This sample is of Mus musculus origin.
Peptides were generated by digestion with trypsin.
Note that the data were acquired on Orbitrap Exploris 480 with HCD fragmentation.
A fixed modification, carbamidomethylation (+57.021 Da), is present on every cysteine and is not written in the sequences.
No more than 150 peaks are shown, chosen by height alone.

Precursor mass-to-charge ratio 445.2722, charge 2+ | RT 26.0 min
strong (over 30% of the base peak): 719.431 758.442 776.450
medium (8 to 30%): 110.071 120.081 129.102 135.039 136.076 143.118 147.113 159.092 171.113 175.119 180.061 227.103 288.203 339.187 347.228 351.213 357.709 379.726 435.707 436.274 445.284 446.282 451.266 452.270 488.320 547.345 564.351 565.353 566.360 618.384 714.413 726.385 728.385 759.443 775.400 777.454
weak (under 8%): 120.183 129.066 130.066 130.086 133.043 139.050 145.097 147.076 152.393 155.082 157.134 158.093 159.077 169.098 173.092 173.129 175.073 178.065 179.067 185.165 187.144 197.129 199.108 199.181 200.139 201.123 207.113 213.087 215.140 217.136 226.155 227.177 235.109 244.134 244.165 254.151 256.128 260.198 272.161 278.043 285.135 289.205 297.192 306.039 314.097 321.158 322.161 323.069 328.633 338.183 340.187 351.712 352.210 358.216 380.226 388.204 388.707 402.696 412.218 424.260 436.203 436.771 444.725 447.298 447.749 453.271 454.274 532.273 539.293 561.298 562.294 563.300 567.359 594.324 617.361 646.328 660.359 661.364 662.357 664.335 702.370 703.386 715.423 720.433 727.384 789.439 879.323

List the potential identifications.
1. IGTATVSLK (99%)

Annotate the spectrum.
129.102 = y1-H2O+ | 130.086 = y1-NH3+ | 143.118 = a2+ | 147.113 = y1+ | 171.113 = b2+ | 215.140 = y4-NH3++ | 244.165 = a3+ | 254.151 = b3-H2O+ | 260.198 = y2+ | 272.161 = b3+ | 347.228 = y3+ | 351.213 = y7-H2O++ | 351.712 = y7-H2O++ M+1 | 379.726 = y8-H2O++ | 380.226 = y8-H2O++ M+1 | 547.345 = y5+ | 618.384 = y6+ | 719.431 = y7+ | 720.433 = y7+ M+1 | 758.442 = y8-H2O+ | 759.443 = y8-H2O+ M+1 | 776.450 = y8+ | 777.454 = y8+ M+1

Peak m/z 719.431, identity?
The peak at m/z 719.431 belongs to y7+, i.e. the last 7 residues (TATVSLK), charge 1+.

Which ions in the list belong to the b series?
b2 and b3.

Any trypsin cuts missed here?
No missed sites.